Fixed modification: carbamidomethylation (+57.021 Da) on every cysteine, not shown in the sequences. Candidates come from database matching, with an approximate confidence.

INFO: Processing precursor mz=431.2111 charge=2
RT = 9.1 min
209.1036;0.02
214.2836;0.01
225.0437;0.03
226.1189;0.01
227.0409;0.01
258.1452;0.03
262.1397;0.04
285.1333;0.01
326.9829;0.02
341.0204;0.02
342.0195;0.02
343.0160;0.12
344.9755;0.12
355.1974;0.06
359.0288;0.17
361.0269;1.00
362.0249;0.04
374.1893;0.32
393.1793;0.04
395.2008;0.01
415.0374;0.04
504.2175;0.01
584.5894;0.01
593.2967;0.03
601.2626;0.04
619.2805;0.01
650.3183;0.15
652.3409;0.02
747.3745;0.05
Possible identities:
1. GGPGK[Lactyl]MDK | 0.90
Mods: lactylation on K5 | Formula: C35H60N10O13S | Mass error: +1.7 ppm | Bond coverage: 5 of 7 | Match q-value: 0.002 | Protein match: RNA-binding protein EWS (EWSR1, Q01844) | Residues: 637-644 | Taxon: Homo sapiens
Assigned peaks: y6^2 = 374.1893 | y5 = 650.3183 | int PGK[Lactyl] = 355.1974 | y6 = 747.3745 | y2 = 262.1397 | int PGK[Lactyl]MD = 601.2626 | y3 = 393.1793 | y4 = 593.2967 | b5-H2O^2 = 226.1189

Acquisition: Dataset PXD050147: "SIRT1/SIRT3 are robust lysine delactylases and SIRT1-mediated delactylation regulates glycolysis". Source species: Homo sapiens. Recorded for this sample: strain: HepG2; material: cells; health: hepatoblastoma; genotype: SIRT1 knockout; extract: lysine lactylation peptide enrichment (pan anti-Kla). Protein digestion was performed with trypsin. Fragmentation: HCD; instrument: Q Exactive HF.